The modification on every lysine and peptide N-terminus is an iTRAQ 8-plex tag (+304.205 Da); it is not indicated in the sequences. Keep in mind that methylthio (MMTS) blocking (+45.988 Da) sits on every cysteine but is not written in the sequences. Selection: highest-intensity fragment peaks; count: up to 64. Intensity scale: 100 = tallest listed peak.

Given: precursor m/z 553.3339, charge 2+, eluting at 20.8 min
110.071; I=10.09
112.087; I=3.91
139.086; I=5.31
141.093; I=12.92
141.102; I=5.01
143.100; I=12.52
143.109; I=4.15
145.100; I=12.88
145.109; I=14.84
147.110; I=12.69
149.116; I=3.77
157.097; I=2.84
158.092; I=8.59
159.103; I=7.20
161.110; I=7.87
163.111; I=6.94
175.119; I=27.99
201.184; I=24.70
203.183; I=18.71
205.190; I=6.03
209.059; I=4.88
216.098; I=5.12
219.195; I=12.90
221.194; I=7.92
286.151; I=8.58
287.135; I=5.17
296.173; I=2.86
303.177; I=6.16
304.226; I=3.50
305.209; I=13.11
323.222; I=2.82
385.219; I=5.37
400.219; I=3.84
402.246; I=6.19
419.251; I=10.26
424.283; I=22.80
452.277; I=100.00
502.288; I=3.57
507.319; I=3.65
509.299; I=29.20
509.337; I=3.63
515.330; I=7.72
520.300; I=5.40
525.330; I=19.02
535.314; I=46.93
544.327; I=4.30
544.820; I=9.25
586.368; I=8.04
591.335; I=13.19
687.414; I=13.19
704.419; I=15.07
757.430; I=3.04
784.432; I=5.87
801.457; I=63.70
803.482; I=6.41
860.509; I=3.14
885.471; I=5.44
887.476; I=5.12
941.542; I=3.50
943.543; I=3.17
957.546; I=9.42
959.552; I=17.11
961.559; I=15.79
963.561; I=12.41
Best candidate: NTALVGAR
Posterior probability: 99%
Other possibilities: n/a
Mods: only the fixed ones
Intensity explained: 23%
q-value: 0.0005
Residues whose order the peaks leave open: none
Ions assigned: 112.087 -> imm. R-NH3, 158.092 -> y1-NH3, 175.119 -> y1, 286.151 -> y3-NH3, 303.177 -> y3, 305.209 -> whole tag, 385.219 -> y4-NH3, 402.246 -> y4, 419.251 -> b1, 502.288 -> b2-H2O, 515.330 -> y5, 520.300 -> b2, 544.327 -> prec-H2O^2+, 544.820 -> prec-NH3^2+, 586.368 -> y6, 591.335 -> b3, 687.414 -> y7, 704.419 -> b4, 803.482 -> b5, 860.509 -> b6

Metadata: Organism(s): Triticum aestivum. Flag leaf protein extracted in SDS buffer, chloroform/methanol precipitated, trypsin digested, reduced/alkylated (TCEP/MMTS), iTRAQ 8-plex labelled and pooled; high-pH C18 fractionation into 12 fractions; nanoLC C18 on Q Exactive HF, data-dependent MS/MS. Experimental condition: strain: near-isogenic line pair qDSI.4B.1-8; material: flag leaf; time: 7 days after anthesis; fraction: 8. Digest: trypsin. What were the spectra measured on? Q Exactive HF.